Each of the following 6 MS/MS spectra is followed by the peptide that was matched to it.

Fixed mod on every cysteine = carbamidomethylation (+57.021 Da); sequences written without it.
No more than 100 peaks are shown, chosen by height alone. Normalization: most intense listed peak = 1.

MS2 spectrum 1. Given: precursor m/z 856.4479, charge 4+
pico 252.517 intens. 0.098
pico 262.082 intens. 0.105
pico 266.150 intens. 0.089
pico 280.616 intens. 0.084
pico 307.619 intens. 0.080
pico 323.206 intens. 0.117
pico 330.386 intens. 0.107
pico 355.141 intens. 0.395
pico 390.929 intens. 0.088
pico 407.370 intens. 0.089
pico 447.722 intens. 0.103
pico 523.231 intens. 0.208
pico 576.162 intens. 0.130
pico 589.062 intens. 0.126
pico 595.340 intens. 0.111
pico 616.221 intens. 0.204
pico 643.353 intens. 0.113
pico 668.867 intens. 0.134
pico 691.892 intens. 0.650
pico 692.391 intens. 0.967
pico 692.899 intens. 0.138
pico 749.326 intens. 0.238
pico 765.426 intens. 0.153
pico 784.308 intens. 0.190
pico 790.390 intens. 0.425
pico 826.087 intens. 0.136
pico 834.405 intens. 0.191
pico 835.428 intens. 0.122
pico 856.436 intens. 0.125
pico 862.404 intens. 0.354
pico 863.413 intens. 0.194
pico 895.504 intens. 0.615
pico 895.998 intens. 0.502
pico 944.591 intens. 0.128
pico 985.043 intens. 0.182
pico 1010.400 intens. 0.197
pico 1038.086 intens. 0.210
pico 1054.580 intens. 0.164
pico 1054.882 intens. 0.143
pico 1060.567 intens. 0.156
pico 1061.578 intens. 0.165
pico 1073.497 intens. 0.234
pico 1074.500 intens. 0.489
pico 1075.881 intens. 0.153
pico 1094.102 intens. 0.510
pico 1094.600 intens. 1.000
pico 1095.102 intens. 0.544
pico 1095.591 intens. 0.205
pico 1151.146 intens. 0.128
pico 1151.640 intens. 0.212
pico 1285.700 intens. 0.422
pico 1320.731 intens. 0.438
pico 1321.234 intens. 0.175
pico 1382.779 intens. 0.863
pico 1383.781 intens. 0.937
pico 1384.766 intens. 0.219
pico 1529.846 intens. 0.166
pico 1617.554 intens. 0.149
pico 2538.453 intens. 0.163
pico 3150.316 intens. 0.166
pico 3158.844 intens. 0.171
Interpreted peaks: y20^2+ isotope at 1094.600; y12^2+ isotope at 692.391; y12 isotope at 1383.781; y12 at 1382.779; y12^2+ at 691.892; y15^2+ at 895.504; y20^2+ 2nd isotope at 1095.102; y20^2+ at 1094.102; y15^2+ isotope at 895.998; b4 at 616.221; b8 at 1010.400; b6 at 784.308; y13 at 1529.846; y9 isotope at 1061.578; y9 at 1060.567; y13^2+ at 765.426; y7 at 835.428; int(PPK) at 323.206; int(PAP) at 266.150
Top hit: (+42.01)-CPRCPAPELLGGPSVFLFPPKPKDTLMISR, probable
Mods: acetylation on the N-terminus
Calculated mass: 3421.7713 Da

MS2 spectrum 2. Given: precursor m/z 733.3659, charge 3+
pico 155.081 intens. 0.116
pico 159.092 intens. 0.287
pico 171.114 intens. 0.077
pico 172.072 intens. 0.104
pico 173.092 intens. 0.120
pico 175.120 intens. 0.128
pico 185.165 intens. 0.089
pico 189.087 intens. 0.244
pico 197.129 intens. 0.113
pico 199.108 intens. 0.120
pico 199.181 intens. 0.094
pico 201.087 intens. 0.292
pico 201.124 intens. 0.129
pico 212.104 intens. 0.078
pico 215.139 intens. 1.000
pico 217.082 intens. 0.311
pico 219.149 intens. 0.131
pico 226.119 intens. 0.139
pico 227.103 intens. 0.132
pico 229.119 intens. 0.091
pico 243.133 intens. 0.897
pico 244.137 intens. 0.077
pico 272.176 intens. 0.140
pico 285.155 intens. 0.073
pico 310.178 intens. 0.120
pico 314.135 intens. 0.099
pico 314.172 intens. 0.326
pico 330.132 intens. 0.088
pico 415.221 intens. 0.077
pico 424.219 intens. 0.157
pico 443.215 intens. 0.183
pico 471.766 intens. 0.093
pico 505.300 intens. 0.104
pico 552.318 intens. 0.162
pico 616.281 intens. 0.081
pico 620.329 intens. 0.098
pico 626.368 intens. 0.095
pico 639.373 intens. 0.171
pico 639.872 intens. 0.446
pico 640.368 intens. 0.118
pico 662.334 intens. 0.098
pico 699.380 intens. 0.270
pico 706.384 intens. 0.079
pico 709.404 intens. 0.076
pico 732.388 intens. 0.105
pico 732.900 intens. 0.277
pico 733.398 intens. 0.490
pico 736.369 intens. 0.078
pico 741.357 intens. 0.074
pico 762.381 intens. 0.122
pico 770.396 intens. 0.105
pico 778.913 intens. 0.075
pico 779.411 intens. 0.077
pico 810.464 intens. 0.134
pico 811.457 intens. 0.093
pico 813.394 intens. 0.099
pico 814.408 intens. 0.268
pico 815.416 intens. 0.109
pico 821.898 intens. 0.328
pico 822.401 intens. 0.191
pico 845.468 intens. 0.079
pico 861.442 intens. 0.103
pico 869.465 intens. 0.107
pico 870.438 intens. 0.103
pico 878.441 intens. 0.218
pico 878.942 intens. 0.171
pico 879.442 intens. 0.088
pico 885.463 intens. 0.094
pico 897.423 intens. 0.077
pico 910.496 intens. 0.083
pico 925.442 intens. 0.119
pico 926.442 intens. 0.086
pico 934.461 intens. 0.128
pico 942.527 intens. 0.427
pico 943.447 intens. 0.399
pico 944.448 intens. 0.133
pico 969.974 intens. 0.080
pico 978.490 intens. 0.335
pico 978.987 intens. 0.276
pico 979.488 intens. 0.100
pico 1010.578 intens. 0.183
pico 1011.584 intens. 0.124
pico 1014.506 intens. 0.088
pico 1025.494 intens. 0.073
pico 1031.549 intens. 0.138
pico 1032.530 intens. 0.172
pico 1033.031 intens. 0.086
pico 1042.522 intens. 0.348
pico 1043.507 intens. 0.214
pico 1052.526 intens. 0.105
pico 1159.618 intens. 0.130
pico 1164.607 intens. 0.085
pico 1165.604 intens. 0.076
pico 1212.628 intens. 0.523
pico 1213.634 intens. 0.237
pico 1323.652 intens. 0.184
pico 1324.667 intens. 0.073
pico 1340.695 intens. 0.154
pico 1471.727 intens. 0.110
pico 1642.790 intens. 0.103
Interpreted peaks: a2 at 215.139; b2 at 243.133; y10 at 1212.628; y7 at 943.447; y8 at 1042.522; y17^2+ at 978.490; y14^2+ at 821.898; b3 at 314.172; int(EA) at 201.087; y17^2+ isotope at 978.987; y5 at 699.380; y6 at 814.408; y10 isotope at 1213.634; y15^2+ at 878.441; y14^2+ isotope at 822.401; y11-NH3 at 1323.652; b4 at 443.215; y15^2+ isotope at 878.942; y4 at 552.318; y3 at 424.219; y11 at 1340.695; y7 isotope at 944.448; int(VE-CO) at 201.124; y16-NH3^2+ at 934.461; int(EA-CO) at 173.092; y2 at 310.178; y7-H2O at 925.442; y12 at 1471.727; y6 isotope at 815.416; int(GN) at 172.072; y14 at 1642.790; y17^2+ 2nd isotope at 979.488; y14-NH3^2+ at 813.394; y11-NH3^2+ at 662.334; int(VE) at 229.119; int(EAE) at 330.132; y15^2+ 2nd isotope at 879.442; y7-H2O isotope at 926.442; y17-NH3^2+ at 969.974; y12^2+ at 736.369; a4 at 415.221; b2 isotope at 244.137; int(LG) at 171.114; y8-NH3 at 1025.494; int(LGN) at 285.155; y11-NH3 isotope at 1324.667
Top hit: LEAELGNMQGLVEDFKNKY, confident
Mods: none
Calculated mass: 2197.0725 Da

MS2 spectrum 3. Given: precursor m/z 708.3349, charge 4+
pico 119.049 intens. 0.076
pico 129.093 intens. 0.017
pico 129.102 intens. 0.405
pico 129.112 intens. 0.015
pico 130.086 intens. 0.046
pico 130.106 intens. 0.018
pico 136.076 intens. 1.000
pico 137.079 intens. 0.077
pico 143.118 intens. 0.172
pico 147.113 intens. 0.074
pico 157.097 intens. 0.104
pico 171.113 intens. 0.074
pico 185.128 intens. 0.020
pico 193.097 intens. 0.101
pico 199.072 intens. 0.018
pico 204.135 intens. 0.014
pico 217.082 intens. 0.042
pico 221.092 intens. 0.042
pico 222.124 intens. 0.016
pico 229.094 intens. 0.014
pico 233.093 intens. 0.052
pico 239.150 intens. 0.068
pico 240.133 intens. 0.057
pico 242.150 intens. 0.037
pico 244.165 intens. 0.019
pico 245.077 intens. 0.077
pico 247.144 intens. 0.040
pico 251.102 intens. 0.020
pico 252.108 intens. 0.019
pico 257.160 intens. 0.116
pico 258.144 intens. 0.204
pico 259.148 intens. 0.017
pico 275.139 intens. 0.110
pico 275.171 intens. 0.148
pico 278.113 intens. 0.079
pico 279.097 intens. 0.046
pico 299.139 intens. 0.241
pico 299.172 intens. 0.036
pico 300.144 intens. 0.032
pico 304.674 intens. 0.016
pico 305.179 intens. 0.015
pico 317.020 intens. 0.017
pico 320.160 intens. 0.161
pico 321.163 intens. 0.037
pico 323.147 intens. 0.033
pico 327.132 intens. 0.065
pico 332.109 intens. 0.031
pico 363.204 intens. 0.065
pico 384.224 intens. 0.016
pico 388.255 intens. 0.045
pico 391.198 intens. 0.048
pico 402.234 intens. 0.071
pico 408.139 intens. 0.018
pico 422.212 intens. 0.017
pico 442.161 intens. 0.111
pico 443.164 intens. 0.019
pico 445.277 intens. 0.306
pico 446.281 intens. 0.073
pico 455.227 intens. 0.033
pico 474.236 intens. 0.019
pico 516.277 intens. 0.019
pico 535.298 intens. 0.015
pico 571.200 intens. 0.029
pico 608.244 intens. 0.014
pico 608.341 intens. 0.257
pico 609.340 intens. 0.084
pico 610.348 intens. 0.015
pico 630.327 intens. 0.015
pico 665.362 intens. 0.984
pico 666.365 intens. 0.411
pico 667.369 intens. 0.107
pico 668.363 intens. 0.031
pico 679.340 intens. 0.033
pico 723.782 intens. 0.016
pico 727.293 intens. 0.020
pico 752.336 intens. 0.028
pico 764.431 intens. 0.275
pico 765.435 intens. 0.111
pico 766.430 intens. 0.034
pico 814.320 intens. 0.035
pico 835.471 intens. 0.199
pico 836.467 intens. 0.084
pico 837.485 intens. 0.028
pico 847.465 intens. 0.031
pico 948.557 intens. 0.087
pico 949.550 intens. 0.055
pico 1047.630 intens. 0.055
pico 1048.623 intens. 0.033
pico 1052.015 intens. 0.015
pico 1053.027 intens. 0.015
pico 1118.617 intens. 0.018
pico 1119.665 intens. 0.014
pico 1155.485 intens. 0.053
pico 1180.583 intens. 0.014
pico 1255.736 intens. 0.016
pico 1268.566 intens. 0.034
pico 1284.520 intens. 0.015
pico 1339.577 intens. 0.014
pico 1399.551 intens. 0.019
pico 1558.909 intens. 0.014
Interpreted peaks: imm. Y at 136.076; y6 at 665.362; y6 isotope at 666.365; y1-H2O at 129.102; y4 at 445.277; y7 at 764.431; y5 at 608.341; int(YY-CO) at 299.139; y2-NH3 at 258.144; y8 at 835.471; int(AV-CO) at 143.118; int(VGY) at 320.160; y2 at 275.171; y2-H2O at 257.160; int(YYD) at 442.161; y7 isotope at 765.435; y6 2nd isotope at 667.369; int(VG) at 157.097; int(GY-CO) at 193.097; y9 at 948.557; y8 isotope at 836.467; y5 isotope at 609.340; int(GYG) at 278.113; imm. Y isotope at 137.079; int(DE) at 245.077; y1 at 147.113; int(AV) at 171.113; y4 isotope at 446.281; int(YY) at 327.132; y10 at 1047.630; int(AVGY) at 391.198; y1-NH3 at 130.086; int(YD) at 279.097; y3 at 388.255; int(GY) at 221.092; int(ES) at 217.082; int(IQ) at 242.150; int(VGY) isotope at 321.163; int(GIQ) at 299.172; int(NHA) at 323.147; int(YY-CO) isotope at 300.144; int(DES) at 332.109; y16-H2O^2+ at 847.465; int(YYDE) at 571.200; int(LA) at 185.128; int(YD-CO) at 251.102; int(YYD) isotope at 443.164; int(NH) at 252.108; int(YDE) at 408.139; int(ES-H2O) at 199.072; y1-H2O isotope at 130.106; y2-NH3 isotope at 259.148; y12 at 1255.736; y5^2+ at 304.674; y5 2nd isotope at 610.348; y5^2+ isotope at 305.179
Top hit: VYYDESCNSDNLNHAVLAVGYGIQK picked at isotope +1, probable
Mods: only the fixed ones
Calculated mass: 2828.3076 Da

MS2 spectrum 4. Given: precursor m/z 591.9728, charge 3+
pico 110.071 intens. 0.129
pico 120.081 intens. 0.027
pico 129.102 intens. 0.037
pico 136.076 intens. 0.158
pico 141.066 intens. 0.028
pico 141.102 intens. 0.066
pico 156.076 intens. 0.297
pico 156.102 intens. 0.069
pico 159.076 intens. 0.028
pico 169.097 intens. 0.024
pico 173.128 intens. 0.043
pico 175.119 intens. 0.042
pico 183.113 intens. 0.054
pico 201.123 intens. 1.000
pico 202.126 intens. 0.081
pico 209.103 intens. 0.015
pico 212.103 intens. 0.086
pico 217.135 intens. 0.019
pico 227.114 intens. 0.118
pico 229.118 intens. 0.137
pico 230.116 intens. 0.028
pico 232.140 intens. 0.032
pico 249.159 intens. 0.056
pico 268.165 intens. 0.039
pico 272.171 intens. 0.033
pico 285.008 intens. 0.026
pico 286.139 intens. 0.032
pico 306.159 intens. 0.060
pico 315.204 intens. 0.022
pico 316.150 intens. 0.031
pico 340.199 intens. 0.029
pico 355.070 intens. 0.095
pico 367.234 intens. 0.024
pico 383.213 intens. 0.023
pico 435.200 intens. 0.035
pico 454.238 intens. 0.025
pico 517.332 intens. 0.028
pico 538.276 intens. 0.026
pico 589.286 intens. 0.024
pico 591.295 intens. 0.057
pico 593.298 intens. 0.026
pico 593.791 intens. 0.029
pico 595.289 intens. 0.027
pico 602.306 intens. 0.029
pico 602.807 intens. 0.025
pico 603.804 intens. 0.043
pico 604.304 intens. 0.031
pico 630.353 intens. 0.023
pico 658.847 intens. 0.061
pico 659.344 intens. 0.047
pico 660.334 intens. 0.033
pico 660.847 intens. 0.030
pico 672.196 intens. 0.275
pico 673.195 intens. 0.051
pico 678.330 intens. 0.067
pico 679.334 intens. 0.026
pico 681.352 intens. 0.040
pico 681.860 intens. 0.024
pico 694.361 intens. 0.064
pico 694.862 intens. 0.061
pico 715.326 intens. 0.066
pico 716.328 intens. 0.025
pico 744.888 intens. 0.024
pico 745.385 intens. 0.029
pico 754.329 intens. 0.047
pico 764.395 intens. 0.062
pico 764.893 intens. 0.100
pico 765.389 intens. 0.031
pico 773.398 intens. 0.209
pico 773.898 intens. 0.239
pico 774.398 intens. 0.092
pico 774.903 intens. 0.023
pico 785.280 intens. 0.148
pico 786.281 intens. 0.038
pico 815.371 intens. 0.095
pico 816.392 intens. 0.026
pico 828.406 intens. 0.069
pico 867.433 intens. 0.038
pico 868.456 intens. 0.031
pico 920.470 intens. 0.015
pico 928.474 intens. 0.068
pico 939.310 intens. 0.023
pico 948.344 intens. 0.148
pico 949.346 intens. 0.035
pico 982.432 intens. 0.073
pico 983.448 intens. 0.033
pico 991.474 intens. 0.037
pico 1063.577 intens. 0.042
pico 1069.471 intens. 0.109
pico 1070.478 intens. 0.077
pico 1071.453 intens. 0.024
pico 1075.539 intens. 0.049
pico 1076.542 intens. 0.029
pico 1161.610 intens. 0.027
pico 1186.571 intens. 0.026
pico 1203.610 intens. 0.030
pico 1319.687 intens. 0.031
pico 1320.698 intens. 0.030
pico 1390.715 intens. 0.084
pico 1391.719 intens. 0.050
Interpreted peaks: a2 at 201.123; y1 at 156.076; y14^2+ isotope at 773.898; y14^2+ at 773.398; b2 at 229.118; imm. H at 110.071; y2 at 227.114; y14-NH3^2+ at 764.893; y14^2+ 2nd isotope at 774.398; a2 isotope at 202.126; y8 at 928.474; y6 at 678.330; y12^2+ at 694.361; y14-H2O^2+ at 764.395; y11^2+ at 658.847; y12^2+ isotope at 694.862; y9 at 1075.539; y11^2+ isotope at 659.344; b7-H2O at 681.352; b3 at 286.139; y14-NH3^2+ isotope at 765.389; b12^2+ at 660.847; y10 at 1203.610; y13^2+ isotope at 745.385; y9 isotope at 1076.542; y3 at 340.199; y10^2+ at 602.306; y10-NH3^2+ at 593.791; int(GT-H2O) at 141.066; int(GT) at 159.076; imm. F at 120.081; y10-NH3 at 1186.571; y9^2+ at 538.276; y6 isotope at 679.334; y10^2+ isotope at 602.807; y4 at 454.238; y13^2+ at 744.888; y14^2+ 3rd isotope at 774.903; y2-H2O at 209.103
Top hit: DIGTAIQFLHSHNIAH, confident
Mods: none
Calculated mass: 1772.8958 Da

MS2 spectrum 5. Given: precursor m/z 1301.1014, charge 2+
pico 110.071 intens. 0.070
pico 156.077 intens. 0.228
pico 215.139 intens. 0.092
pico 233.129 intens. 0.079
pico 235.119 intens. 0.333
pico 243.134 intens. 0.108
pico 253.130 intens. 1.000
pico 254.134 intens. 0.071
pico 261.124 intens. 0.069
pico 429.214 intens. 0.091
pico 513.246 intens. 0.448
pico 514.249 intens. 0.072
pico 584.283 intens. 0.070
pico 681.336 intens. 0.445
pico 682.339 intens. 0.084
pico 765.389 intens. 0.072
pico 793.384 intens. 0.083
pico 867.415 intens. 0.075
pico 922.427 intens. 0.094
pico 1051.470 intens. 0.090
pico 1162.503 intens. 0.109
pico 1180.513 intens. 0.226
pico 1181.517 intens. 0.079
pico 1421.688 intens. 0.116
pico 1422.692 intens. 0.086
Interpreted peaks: y2 at 253.130; y4 at 513.246; y6 at 681.336; y2-H2O at 235.119; y1 at 156.077; b10 at 1180.513; y12 at 1421.688; b10-H2O at 1162.503; b2 at 243.134; b8 at 922.427; a2 at 215.139; int(PAPY) at 429.214; b9 at 1051.470; y12 isotope at 1422.692; y6 isotope at 682.339; b7 at 793.384; int(PY-CO) at 233.129; b10 isotope at 1181.517; y7 at 867.415; a7 at 765.389; y4 isotope at 514.249; y2 isotope at 254.134; y5 at 584.283; imm. H at 110.071; int(PY) at 261.124
Top hit: EIIQN(+0.98)GHEEEPLENTWPAPYPH, probable / EIIQ(+0.98)NGHEEEPLENTWPAPYPH, unlikely
These differ only in where the modification sits.
Mods: deamidation on N5
Calculated mass: 2600.1819 Da

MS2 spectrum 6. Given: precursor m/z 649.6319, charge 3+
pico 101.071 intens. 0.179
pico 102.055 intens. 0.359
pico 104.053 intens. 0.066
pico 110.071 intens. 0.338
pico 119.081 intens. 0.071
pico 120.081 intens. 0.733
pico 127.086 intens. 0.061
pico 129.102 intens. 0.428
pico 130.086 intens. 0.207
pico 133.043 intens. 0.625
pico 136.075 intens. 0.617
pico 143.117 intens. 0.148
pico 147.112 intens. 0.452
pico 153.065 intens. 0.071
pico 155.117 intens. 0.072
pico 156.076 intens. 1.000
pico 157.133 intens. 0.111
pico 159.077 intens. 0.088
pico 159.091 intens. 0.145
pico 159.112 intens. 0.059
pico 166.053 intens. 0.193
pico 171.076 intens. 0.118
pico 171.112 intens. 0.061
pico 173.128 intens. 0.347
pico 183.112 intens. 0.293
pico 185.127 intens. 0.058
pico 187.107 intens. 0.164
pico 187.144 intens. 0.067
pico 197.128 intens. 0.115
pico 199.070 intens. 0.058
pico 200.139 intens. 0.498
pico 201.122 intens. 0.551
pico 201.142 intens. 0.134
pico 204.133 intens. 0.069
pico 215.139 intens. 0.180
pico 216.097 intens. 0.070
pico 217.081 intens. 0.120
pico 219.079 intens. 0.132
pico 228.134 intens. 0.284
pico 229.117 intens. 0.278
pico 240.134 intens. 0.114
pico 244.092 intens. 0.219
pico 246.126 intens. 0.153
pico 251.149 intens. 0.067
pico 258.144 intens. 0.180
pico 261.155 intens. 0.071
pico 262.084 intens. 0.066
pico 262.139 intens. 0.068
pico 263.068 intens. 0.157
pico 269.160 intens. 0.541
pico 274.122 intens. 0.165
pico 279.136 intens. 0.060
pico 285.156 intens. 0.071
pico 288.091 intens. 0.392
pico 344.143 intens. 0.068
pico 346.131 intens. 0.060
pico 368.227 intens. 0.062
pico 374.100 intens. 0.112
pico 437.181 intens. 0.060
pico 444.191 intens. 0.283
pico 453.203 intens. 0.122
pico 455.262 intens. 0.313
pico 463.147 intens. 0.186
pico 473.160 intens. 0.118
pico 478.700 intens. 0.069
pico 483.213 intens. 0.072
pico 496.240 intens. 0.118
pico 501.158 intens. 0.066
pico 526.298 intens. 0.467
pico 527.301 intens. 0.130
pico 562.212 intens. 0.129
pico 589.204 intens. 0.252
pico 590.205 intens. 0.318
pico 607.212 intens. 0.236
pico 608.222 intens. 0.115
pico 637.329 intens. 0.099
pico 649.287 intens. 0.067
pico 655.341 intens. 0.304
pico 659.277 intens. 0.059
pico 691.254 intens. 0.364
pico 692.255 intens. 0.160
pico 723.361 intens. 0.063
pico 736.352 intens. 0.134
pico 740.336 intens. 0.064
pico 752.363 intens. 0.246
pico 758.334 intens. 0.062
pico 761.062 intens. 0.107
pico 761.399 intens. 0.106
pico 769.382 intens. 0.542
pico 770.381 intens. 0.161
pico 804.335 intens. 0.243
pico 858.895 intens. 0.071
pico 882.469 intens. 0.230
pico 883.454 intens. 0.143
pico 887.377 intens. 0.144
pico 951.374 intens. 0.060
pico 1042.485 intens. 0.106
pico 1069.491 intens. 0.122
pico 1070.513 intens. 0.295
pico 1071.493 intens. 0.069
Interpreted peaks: y1 at 156.076; imm. C(cam) at 133.043; a2 at 201.122; y7 at 769.382; y2 at 269.160; y5 at 526.298; b6 at 691.254; imm. E at 102.055; imm. H at 110.071; y4 at 455.262; y6 at 655.341; y4^2+ at 228.134; b2 at 229.117; y7-NH3 at 752.363; b7 at 804.335; y8 at 882.469; int(EDM(+15.99)A) at 463.147; int(ASV) at 258.144; y7 isotope at 770.381; b6 isotope at 692.255; b8-H2O at 887.377; y5 isotope at 527.301; b5 at 562.212; b4-H2O at 473.160; int(ASV-H2O) at 240.134; y9 at 1042.485; y6-H2O at 637.329; b3 at 344.143; y2-H2O at 251.149; imm. M at 104.053; y3 at 368.227
Top hit: VEDM(+15.99)AELTCLNEASVLH, confident
Mods: oxidation on M4
Calculated mass: 1945.8761 Da

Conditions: Origin (species): Homo sapiens. The method of fragmentation was HCD.